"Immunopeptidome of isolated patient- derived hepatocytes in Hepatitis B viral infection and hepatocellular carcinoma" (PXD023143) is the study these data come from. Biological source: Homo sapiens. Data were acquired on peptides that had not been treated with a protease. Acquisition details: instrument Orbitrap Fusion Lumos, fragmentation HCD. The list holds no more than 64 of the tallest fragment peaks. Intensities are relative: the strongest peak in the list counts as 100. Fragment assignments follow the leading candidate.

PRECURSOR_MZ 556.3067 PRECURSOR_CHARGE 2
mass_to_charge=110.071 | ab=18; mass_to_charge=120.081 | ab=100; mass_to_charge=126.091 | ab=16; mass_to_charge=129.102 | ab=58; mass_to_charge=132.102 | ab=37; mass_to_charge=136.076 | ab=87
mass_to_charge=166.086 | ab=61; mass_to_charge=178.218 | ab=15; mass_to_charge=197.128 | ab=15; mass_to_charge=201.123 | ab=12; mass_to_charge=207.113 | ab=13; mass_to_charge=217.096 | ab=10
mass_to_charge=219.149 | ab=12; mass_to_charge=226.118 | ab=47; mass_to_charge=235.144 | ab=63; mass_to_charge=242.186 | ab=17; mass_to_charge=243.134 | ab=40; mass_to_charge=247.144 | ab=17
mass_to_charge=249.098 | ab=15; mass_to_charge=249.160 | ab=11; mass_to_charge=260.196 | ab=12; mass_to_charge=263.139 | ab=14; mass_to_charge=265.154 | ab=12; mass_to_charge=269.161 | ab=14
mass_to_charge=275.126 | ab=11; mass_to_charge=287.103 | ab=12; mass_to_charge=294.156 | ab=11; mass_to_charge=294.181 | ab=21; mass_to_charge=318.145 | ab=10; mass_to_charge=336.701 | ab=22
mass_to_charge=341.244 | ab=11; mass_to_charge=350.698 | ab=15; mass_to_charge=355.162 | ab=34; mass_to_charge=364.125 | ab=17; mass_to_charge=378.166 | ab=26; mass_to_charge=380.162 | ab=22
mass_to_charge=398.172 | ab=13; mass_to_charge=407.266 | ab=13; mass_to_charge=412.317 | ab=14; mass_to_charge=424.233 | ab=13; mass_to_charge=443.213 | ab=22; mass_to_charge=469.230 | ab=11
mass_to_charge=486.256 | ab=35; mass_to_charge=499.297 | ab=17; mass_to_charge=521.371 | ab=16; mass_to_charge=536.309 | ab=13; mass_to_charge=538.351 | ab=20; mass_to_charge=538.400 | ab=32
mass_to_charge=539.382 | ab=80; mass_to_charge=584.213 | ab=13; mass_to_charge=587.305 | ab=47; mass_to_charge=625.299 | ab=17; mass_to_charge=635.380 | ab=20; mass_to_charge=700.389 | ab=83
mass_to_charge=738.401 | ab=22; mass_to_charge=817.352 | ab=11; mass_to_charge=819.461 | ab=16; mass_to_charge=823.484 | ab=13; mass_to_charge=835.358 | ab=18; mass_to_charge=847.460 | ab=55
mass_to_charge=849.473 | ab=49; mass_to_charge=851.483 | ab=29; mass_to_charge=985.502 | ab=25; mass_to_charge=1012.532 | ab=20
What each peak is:
ion	m/z
imm(F)	120.081
imm(Y)	136.076
y1	166.086
a2	235.144
b2	263.139
y2	294.181
b3	378.166
y3	407.266
int(DVVE)	443.213
y4	536.309
y5	635.380
y7	849.473
y8	1012.532
Peptide: VYDVVELKF, confident, 99%
Modified residues: none; Molecular formula: C54H82N10O15; Error: +2.5 ppm; Explained intensity: 31%; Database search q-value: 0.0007; Taxon: Homo sapiens; Precursor neutral mass: 1110.599 Da